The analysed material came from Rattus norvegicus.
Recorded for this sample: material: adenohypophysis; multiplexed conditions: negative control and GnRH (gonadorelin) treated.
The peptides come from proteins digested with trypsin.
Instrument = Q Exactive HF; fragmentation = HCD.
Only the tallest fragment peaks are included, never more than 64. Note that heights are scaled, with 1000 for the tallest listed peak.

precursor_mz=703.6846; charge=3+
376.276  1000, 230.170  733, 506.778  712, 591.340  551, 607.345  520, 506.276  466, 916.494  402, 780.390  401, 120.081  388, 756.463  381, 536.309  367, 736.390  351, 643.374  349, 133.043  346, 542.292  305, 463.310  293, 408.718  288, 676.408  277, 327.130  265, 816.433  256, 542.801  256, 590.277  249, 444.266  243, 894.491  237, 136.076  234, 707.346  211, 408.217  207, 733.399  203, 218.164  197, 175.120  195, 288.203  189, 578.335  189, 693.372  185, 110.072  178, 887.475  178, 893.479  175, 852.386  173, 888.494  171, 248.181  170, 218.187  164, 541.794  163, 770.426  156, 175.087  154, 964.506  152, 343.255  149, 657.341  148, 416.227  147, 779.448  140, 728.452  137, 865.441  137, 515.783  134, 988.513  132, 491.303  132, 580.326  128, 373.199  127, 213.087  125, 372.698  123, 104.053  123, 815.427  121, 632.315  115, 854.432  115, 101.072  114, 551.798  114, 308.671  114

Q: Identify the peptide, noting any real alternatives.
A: {"[TMT6plex]-LWNLC[Carbamidomethyl]PDNMEAC[Carbamidomethyl]K[TMT6plex]": 0.99}

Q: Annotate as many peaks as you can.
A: imm. M 104.053; imm. C(cam) 133.043; whole tag 230.170; internal PDN 327.130; b1 343.255; y1 376.276; y2 536.309; y3 607.345; b3 643.374; y4 736.390; b4 756.463; a5 888.494; b5 916.494

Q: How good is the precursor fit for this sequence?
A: By calculation the m/z is 703.6826, which means an error of +2.9 ppm.